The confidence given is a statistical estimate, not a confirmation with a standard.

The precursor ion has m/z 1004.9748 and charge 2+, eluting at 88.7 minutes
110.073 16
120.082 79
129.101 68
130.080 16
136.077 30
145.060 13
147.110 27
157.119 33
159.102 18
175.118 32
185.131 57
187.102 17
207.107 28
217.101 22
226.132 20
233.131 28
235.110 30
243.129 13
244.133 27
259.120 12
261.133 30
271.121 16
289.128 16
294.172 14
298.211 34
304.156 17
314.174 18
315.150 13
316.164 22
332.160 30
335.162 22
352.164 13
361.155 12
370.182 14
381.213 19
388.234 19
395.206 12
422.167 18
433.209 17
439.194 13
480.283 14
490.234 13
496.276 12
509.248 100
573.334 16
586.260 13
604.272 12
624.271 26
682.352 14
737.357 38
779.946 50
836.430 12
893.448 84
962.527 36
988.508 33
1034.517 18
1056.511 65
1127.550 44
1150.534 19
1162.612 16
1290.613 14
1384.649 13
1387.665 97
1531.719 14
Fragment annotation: 120.082 (Imm-F) | 136.077 (Imm-Y) | 145.060 (int. GS) | 175.118 (y1) | 235.110 (b2) | 316.164 (b3-H2O) | 332.160 (int. PYA) | 395.206 (y3) | 509.248 (y4) | 604.272 (b7-H2O) | 624.271 (y5) | 737.357 (y6) | 836.430 (y7) | 893.448 (y8) | 1056.511 (y9) | 1127.550 (y10) | 1290.613 (y11) | 1387.665 (y12) | 1531.719 (y14)
Possible peptides:
#1 FSVGSGSPYAYGVLDNGYR 99%
Modifications: none | Calculated monoisotopic mass: 2007.9327 Da | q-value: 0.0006 | Measured neutral mass: 2007.935 Da | Residues whose order the peaks leave open: F1-S2, V3-S5, G6-S7, G17-Y18

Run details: Taxonomy: Solanum tuberosum. Recorded for this sample: material: tuber tissue. Proteins were cut into peptides with trypsin. The spectra were recorded on Q Exactive.